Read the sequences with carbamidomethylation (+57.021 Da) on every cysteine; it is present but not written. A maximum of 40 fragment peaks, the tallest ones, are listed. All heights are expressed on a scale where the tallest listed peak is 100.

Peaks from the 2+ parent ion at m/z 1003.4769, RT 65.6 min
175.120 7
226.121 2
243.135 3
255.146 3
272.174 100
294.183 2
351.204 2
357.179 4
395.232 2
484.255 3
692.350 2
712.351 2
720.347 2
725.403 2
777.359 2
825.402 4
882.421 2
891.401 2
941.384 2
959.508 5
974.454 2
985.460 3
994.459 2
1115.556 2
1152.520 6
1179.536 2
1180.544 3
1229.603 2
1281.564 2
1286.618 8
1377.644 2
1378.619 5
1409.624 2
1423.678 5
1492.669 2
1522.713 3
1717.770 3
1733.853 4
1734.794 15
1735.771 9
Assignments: 175.120 y1, 272.174 y2, 484.255 y4, 725.403 y6, 1115.556 y9, 1229.603 y10, 1286.618 y11, 1423.678 y12, 712.351 y12^2+, 825.402 y14^2+, 882.421 y15^2+, 243.135 b2, 357.179 b3, 720.347 b6, 777.359 b7, 891.401 b8, 1152.520 b10, 1281.564 b11, 1409.624 b12, 1522.713 b13, 1734.794 b15, 255.146 y2-NH3, 1717.770 b15-NH3
Candidates:
  LENPQ[Deamidated]HGNFNEQLPDPR: 95%
Molecular formula: C86H128N26O30
Calculated monoisotopic mass: 2004.9290 Da
Precursor mass error: +5.1 ppm
Intensity explained: 78%
Backbone bonds with an ion: 12 of 16

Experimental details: Origin (species): Bombyx mori. Sample conditions: material: whole animal; time: egg, freshly laid (white); stage: egg. Protease for the digest: trypsin. Fragmentation: HCD; instrument: Orbitrap Exploris 480.